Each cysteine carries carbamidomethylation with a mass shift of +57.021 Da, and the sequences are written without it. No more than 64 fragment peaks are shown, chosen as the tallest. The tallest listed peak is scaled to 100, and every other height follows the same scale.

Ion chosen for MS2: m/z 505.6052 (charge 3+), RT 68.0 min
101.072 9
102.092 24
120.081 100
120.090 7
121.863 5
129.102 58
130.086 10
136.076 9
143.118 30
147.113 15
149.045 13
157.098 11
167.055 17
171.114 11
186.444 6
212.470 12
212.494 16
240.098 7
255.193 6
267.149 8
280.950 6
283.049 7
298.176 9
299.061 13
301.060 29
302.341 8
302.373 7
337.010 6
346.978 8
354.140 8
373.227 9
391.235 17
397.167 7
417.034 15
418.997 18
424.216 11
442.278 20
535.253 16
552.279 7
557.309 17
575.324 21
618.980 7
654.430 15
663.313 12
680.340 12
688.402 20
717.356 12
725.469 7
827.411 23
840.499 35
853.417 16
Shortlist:
* KYVPSIFQQNYK - 99%
Modifications: none
Elemental formula: C72H107N17O19
Theoretical neutral mass: 1513.7929 Da
Mass error: +0.6 ppm
Intensity explained: 47%
From protein: Altered inheritance of mitochondria protein 11 (AIM11, P87275)
Protein positions: 41-52
Order not fixed by the main ion series: K1-V3, P4-S5, N10-Y11
Marked peaks: immonium Q = 101.07, immonium F = 120.08, y1-H2O = 129.10, y1-NH3 = 130.09, immonium Y = 136.08, y1 = 147.11, PSI internal = 298.18, b3-H2O = 373.23, b3 = 391.24, y3 = 424.22, y4-NH3 = 535.25, y4 = 552.28, b5-H2O = 557.31, b5 = 575.32, y5-NH3 = 663.31, y5 = 680.34, b6 = 688.40, y6 = 827.41

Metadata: The sample was taken from Saccharomyces cerevisiae. Sample details: material: isolated mitochondria; extract: digitonin-solubilised protein complexes, blue native gel slice; fraction: gel slice 113. The peptides result from digestion with trypsin. Acquisition was done on Orbitrap Exploris 480.